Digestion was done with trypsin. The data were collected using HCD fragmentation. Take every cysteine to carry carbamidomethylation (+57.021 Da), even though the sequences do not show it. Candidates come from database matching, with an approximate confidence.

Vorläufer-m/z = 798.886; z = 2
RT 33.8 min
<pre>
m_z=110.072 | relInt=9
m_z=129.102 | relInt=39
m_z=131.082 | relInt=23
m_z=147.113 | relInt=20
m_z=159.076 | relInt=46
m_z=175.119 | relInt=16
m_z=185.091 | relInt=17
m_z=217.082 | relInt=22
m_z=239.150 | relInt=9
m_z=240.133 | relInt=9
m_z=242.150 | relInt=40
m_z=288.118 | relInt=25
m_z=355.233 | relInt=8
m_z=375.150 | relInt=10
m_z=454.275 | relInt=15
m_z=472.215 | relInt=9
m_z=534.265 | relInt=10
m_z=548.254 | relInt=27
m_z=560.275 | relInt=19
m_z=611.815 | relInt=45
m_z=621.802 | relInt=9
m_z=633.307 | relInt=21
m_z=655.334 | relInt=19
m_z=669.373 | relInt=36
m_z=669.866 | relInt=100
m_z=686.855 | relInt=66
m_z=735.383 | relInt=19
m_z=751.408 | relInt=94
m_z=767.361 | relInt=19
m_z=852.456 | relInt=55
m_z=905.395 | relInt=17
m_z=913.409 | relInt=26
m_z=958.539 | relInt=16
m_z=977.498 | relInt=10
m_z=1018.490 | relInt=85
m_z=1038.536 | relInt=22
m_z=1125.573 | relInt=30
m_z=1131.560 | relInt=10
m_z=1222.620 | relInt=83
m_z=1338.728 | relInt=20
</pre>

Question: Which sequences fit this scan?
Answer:
1. SAESPSWTPAEHVAK (confidence 99%)

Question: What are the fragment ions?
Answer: 751.408 y7+, 1222.620 y11+, 852.456 y8+, 159.076 b2+, 611.815 y11++, 129.102 y1-H2O+, 1125.573 y10+, 288.118 b3+, 131.082 a2+, 217.082 internal-ES, 1038.536 y9+, 147.113 y1+, 655.334 y12++, 185.091 internal-SP, 454.275 y4+, 375.150 b4+, 534.265 internal-PAEHV, 110.072 immonium H, 472.215 internal-PSWT

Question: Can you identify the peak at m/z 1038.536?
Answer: m/z 1038.536 corresponds to y9+, i.e. the last 9 residues (WTPAEHVAK), charge 1+.

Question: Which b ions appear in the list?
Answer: b2, b3 and b4.

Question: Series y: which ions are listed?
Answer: y1, y4, y7, y8, y9, y10, y11 and y12.